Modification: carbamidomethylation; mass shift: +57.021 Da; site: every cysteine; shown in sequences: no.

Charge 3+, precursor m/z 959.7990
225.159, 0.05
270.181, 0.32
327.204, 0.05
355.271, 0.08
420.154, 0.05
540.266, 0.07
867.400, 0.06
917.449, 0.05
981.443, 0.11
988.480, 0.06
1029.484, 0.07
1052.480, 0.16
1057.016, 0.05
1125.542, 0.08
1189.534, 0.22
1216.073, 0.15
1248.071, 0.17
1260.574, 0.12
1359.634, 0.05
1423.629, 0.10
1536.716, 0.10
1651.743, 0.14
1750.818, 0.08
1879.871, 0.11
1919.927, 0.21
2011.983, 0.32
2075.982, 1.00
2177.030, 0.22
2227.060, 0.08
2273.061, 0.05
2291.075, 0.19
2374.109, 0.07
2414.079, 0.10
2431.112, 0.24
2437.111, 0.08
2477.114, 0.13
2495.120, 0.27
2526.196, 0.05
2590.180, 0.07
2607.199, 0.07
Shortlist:
#1 LGVIGM(ox)NTPVEVDIYAHANSTNVM(ox)GSR [firm, 99%]
Mods: oxidation on M6 and oxidation on M24; Formula: C121H197N35O42S2; Precursor mass error: -1.6 ppm; Explained intensity: 81%; Taxon: Sordaria macrospora; Order not fixed by the main ion series: L1-V3, G5-M6, P9-V10, S20-R27
Annotation:
- y19, 2075.982
- y19-CH4SO, 2011.983
- b3, 270.181
- y23, 2495.120
- y20, 2177.030
- y11, 1189.534
- y21, 2291.075
- y23++, 1248.071
- y10, 1052.480
- y23-CH4SO++, 1216.073
- y15, 1651.743
- y23-H2O, 2477.114
- y12, 1260.574
- y17, 1879.871
- y9, 981.443
- y14, 1536.716
- y13, 1423.629
- y11-CH4SO, 1125.542
- y16, 1750.818
- y22-CH4SO, 2374.109
- internal-PVEVD, 540.266
- y19-H2O++, 1029.484
- y10-CH4SO, 988.480
- y8, 867.400
- y21-H2O, 2273.061
- y13-CH4SO, 1359.634
- internal-GM(ox)NT, 420.154
- internal-GVIG, 327.204
- y9-CH4SO, 917.449

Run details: The specimen is from Sordaria macrospora. Sample conditions: material: mycelium; medium: biomalt maize medium (BMM), liquid; time: 3 days growth; extract: anti-TagRFP-T pulldown, in-gel tryptic digest. Protease for the digest: trypsin. The instrument used was Q Exactive HF. Where isotope peaks gave a fragment's charge, it was converted to its singly charged m/z.